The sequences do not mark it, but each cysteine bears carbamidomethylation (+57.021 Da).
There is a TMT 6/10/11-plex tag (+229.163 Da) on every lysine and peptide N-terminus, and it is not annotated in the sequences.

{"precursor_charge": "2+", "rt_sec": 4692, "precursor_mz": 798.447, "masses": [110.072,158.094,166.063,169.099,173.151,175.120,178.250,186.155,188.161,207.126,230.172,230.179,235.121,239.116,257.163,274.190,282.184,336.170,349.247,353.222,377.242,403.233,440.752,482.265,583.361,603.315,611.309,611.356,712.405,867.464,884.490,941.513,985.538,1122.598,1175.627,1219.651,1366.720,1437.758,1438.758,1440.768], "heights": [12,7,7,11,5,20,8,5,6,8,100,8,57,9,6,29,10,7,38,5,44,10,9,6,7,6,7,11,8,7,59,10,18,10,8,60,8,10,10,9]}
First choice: FPHTPALAEEVR
P(correct): 0.99
Other possibilities: none in contention
PTMs: only the fixed ones; Matched intensity: 86%; From protein: 4Fe-4S ferredoxin-type domain-containing protein (Dhaf_2910, B8FYL0); Residues: 43-54; Protein's organism: Desulfitobacterium hafniense; Precursor neutral mass: 1594.879 Da
Fragment assignments: 110.072 [imm(H)], 158.094 [y1-NH3+], 169.099 [int. PA], 175.120 [y1+], 207.126 [int. PH-CO], 230.172 [cleaved tag], 235.121 [int. PH], 239.116 [int. HT], 257.163 [y2-NH3+], 274.190 [y2+], 282.184 [int. PAL], 336.170 [int. PHT], 349.247 [a1+], 353.222 [int. PALA], 377.242 [b1+], 403.233 [y3+], 440.752 [b6++], 482.265 [int. PALAE], 583.361 [a3+], 603.315 [y5+], 611.309 [int. PALAEE], 611.356 [b3+], 712.405 [b4+], 867.464 [y8-NH3+], 884.490 [y8+], 985.538 [y9+], 1122.598 [y10+], 1219.651 [y11+]

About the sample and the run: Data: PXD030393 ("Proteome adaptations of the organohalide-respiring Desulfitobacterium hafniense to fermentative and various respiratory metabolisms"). The sample derives from Desulfitobacterium hafniense DCB-2. Protein cleavage by trypsin. Instrument and fragmentation method: Orbitrap Fusion Lumos, HCD.